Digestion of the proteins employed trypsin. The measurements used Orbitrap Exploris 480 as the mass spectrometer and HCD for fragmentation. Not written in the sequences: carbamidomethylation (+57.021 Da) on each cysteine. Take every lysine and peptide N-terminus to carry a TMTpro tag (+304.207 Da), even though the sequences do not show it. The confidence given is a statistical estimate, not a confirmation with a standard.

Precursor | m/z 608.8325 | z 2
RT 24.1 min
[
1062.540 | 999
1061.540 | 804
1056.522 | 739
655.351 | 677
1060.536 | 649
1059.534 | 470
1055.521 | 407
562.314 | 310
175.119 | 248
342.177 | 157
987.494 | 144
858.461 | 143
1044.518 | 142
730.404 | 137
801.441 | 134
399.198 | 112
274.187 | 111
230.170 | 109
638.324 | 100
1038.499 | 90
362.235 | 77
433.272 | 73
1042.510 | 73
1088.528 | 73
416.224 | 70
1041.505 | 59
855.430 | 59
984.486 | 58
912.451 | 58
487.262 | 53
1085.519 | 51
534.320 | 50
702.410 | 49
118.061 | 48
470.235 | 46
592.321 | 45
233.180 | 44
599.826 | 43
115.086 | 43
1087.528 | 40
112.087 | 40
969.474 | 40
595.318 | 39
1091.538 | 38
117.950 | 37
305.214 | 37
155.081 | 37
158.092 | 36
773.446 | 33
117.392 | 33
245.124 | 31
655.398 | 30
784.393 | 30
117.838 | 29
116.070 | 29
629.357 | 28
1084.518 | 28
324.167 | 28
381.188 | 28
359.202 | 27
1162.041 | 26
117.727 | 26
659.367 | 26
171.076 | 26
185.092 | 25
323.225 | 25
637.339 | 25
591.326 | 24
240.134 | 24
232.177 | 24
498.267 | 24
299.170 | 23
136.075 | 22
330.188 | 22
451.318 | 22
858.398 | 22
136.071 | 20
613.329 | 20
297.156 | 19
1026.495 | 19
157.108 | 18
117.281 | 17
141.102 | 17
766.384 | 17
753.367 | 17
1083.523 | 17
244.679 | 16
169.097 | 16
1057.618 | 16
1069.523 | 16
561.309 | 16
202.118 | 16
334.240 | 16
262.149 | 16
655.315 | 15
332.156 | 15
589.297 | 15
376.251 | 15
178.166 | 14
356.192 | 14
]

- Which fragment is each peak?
  imm R-17 = 112.087, y1-18 = 157.108, y1-17 = 158.092, y1 = 175.119, internal PAA = 240.134, y2-17 = 245.124, y2 = 262.149, internal PAAG = 297.156, intact tag = 305.214, a1 = 334.240, y3-17 = 342.177, y3 = 359.202, b1 = 362.235, y4-17 = 399.198, y4 = 416.224, b2 = 433.272, y5-17 = 470.235, y5 = 487.262, a3 = 534.320, b3 = 562.314, parent-18^2 = 599.826, y7-18 = 637.339, y7-17 = 638.324, y7 = 655.351, b4 = 659.367, a5 = 702.410, b5 = 730.404, y8-18 = 766.384, a6 = 773.446, y8 = 784.393, b6 = 801.441, y9 = 855.430, b7 = 858.461

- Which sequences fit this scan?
  GAEPAAGPSR
Confidence: very strong

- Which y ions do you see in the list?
  y1, y2, y3, y4, y5, y7, y8 and y9.

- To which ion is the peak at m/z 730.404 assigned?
  m/z 730.404: b5, the first 5 residues (GAEPA), charge 1+.

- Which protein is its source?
  Rab11 family-interacting protein 5 (RAB11FIP5, Q9BXF6), residues 6 to 15.

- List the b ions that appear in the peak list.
  b1, b2, b3, b4, b5, b6 and b7.